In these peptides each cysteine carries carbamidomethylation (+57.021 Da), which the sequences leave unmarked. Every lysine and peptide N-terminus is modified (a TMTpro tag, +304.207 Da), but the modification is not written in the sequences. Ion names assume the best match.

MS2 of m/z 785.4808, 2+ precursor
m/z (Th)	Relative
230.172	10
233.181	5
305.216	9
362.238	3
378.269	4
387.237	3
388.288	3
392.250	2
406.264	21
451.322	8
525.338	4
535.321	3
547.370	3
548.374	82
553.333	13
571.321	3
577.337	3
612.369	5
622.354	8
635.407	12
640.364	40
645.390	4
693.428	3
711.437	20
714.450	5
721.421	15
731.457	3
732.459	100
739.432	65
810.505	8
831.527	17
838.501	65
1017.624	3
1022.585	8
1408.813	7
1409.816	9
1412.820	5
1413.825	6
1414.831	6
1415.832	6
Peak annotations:
451.322 y1 +K
548.374 y2 +P
635.407 y3 +S
732.459 y4 +P
831.527 y5 +V
1017.624 y7 +SV
406.264 b1 +T
553.333 b2 +F
640.364 b3 +S
739.432 b4 +V
838.501 b5 +V
1022.585 b7 +PS
714.450 y4-H2O
535.321 b2-H2O
622.354 b3-H2O
721.421 b4-H2O
378.269 a1
525.338 a2
612.369 a3
711.437 a4
810.505 a5
305.216 tag ion
ID: TFSVVPSPK [99%]
Modifications: only the fixed ones
Chemical formula: C61[13C]14H122N12[15N]4O19
Bond coverage: 8 of 8
Measured neutral mass: 1568.947 Da
Cleavage: one end was not made by the enzyme
Stretches of unproven order: none

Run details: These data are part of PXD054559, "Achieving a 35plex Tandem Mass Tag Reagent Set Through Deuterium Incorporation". Species of origin: Homo sapiens. Conditions of this sample: material: cells. Enzyme: trypsin. The method of fragmentation was HCD.